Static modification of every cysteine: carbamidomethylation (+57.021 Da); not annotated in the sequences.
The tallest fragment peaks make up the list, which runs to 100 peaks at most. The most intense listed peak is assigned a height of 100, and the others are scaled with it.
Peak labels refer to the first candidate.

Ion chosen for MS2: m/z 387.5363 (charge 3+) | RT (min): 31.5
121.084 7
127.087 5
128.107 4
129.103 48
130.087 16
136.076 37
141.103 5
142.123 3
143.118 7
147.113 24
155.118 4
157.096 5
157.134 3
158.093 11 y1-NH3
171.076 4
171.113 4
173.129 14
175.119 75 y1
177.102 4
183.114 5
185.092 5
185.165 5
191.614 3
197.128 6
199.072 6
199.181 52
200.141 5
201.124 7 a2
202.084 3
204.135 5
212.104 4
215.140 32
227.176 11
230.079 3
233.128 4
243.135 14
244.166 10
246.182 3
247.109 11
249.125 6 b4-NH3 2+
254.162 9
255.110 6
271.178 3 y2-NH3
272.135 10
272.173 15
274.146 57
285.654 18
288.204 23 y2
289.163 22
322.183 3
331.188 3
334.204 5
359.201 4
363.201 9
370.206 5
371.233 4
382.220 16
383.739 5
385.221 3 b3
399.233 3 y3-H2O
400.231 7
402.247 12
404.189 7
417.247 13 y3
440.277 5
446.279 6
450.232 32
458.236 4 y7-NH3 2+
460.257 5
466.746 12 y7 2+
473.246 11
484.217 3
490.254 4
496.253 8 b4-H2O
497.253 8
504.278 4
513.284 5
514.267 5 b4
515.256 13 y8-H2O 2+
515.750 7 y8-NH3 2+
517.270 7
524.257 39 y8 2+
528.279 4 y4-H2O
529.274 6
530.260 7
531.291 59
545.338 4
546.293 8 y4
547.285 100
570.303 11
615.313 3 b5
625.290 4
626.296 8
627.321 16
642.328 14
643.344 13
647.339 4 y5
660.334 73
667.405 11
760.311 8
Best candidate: LDRETEELR
Estimated probability: 99%
Mods: none | Calculated monoisotopic mass: 1159.5833 Da | Share of listed intensity explained: 20% | From protein: Multiprotein bridging factor 1 (692355, O17504) | Taxon: Bombyx mori | Observed mass: 1159.587 Da | Residues whose order the peaks leave open: none

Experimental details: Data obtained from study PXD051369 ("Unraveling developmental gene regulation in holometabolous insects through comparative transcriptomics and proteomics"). The sample under study is from Bombyx mori. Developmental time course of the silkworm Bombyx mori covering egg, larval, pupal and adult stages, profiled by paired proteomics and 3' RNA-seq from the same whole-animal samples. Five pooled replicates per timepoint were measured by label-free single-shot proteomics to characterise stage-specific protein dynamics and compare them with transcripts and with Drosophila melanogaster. Experimental condition: material: whole animal; time: pupa, day 3 post-pupation; stage: pupa. Digestion was done with trypsin. Run on Orbitrap Exploris 480, fragmented with HCD.